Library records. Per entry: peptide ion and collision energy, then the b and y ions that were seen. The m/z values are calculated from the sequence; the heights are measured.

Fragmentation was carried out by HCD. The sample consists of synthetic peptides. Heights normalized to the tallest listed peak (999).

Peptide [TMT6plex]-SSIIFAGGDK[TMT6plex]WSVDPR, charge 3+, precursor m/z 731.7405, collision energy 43
175.12 ... 330 = y1
272.17 ... 999 = y2
317.20 ... 50 = b1
404.23 ... 110 = b2
517.32 ... 90 = b3
630.40 ... 50 = b4
777.47 ... 20 = b5
1077.58 ... 10 = b9

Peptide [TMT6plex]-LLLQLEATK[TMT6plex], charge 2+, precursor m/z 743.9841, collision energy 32
343.25 ... 929 = b1
376.28 ... 420 = y1
456.34 ... 999 = b2
477.32 ... 380 = y2
548.36 ... 649 = y3
569.42 ... 829 = b3
677.40 ... 689 = y4
697.48 ... 779 = b4
790.49 ... 689 = y5
810.57 ... 420 = b5
918.55 ... 689 = y6
939.61 ... 440 = b6
1010.64 ... 240 = b7
1031.63 ... 629 = y7
1111.69 ... 150 = b8
1144.71 ... 549 = y8

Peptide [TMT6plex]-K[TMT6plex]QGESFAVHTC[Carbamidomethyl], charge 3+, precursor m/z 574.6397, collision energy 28
179.05 ... 180 = y1
280.10 ... 559 = y2
294.22 ... 30 = b1(2+)
358.25 ... 30 = b2(2+)
386.76 ... 10 = b3(2+)
417.16 ... 160 = y3
451.28 ... 50 = b4(2+)
494.80 ... 30 = b5(2+)
516.22 ... 20 = y4
603.85 ... 519 = b7(2+)
653.38 ... 999 = b8(2+)
721.91 ... 260 = b9(2+)
772.44 ... 20 = b10(2+)
1206.69 ... 10 = b7
1305.76 ... 30 = b8